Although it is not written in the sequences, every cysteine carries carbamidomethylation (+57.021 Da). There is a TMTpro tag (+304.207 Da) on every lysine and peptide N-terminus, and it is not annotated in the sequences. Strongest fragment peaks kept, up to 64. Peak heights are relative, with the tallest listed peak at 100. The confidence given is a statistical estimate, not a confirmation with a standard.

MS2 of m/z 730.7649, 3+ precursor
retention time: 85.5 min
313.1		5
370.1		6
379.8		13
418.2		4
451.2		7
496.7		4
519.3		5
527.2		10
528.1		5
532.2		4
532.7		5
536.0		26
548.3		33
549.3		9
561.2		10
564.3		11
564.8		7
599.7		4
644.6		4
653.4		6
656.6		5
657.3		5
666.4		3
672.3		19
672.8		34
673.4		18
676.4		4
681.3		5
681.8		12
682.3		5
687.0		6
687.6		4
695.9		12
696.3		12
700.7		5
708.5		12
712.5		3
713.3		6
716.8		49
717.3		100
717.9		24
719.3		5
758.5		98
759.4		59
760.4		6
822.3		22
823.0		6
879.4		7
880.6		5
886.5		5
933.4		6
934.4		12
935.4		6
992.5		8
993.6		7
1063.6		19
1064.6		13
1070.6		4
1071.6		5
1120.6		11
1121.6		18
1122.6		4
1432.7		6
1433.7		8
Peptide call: DFNVVLAGPSGAPLPK
Match probability: 99%
Could also be: none found
Chemical formula: C89[13C]14H166N20[15N]4O27
Monoisotopic mass: 2189.2705 Da
Precursor mass error: +1.1 ppm
Share of listed intensity explained: 58%
Cleavages seen: 10 of 15
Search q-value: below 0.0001
Protein: non-specific serine/threonine protein kinase (KY5_8007c, A0A291QNH2)
Protein positions: 580-595
Taxon: Streptomyces formicae
Matched peaks: 451.2 y(1) | 548.3 y(2) | 758.5 y(4) | 379.8 y(4)²⁺ | 886.5 y(6) | 1070.6 y(8) | 536.0 y(8)²⁺ | 564.3 y(9)²⁺ | 656.6 y(11)²⁺ | 681.3 b(3) | 879.4 b(5) | 992.5 b(6) | 1063.6 b(7) | 1120.6 b(8) | 561.2 b(8)²⁺ | 681.8 b(11)²⁺ | 1432.7 b(12) | 717.3 b(12)²⁺ | 822.3 b(14)²⁺ | 672.3 b(11)-H2O²⁺ | 527.2 y(8)-NH3²⁺ or y(8)-H2O²⁺ | 759.4 y(4) isotope | 1064.6 b(7) isotope

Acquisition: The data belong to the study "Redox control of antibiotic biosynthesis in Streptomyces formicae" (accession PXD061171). The sample was sourced from Streptomyces formicae. Sample details: material: whole-cell biomass; medium: SFM agar; time: 5 days growth. The digestion used trypsin. Mass spectrometer: Orbitrap Eclipse. Fragmentation method: CID. MS2 resolution: low (0.5 m/z tolerance).